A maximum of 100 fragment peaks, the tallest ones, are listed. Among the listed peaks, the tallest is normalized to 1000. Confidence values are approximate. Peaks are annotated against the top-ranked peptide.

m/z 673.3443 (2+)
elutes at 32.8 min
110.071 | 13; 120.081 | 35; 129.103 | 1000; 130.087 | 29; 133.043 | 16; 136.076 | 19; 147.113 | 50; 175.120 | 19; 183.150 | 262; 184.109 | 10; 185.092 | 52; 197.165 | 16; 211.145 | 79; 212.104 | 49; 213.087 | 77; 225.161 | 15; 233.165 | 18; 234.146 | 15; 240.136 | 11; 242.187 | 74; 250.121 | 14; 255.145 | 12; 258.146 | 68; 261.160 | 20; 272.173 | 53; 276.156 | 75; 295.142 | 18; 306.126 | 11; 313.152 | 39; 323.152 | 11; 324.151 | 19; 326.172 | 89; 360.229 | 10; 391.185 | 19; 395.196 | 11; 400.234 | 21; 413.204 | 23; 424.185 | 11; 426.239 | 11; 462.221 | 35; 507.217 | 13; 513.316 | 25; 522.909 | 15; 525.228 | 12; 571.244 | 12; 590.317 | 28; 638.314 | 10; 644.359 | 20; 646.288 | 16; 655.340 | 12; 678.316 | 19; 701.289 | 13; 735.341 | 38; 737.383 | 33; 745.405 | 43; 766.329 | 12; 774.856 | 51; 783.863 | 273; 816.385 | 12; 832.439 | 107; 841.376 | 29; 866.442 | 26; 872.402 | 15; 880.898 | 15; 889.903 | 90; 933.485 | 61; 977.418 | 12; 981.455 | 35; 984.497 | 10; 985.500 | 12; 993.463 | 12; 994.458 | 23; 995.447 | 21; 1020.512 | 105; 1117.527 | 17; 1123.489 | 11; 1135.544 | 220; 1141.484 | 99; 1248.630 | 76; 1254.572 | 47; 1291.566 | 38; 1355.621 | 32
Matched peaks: 175.120 y1 +R; 272.173 y2 +P; 400.234 y3 +Q; 513.316 y4 +L; 644.359 y5 +M; 745.405 y6 +T; 832.439 y7 +S; 933.485 y8 +T; 1020.512 y9 +S; 1135.544 y10 +D; 1248.630 y11 +L; 211.145 b2 +PL; 326.172 b3 +D; 413.204 b4 +S; 255.145 y2-NH3; 1117.527 y10-H2O; 395.196 b4-H2O; 183.150 a2
Best candidate: PLDSTSTMLQPR (0.99)
PTMs: none | Molecular formula: C56H96N16O20S | Calculated mass: 1344.6708 Da | Share of listed intensity explained: 30% | Cleavages seen: 11 of 11 | Protein: ATP synthase subunit beta, chloroplastic (atpB, P19366) | Protein positions: 367-378 | Measured neutral mass: 1344.674 Da

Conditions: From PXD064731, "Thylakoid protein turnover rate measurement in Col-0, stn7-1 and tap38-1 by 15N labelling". Sample origin: Arabidopsis thaliana. Sample details: strain: Col-0; genotype: wild type; treatment: 15N metabolic labelling. Digestion enzyme: trypsin. Fragmentation was carried out by HCD, with Orbitrap Exploris 240 as the instrument.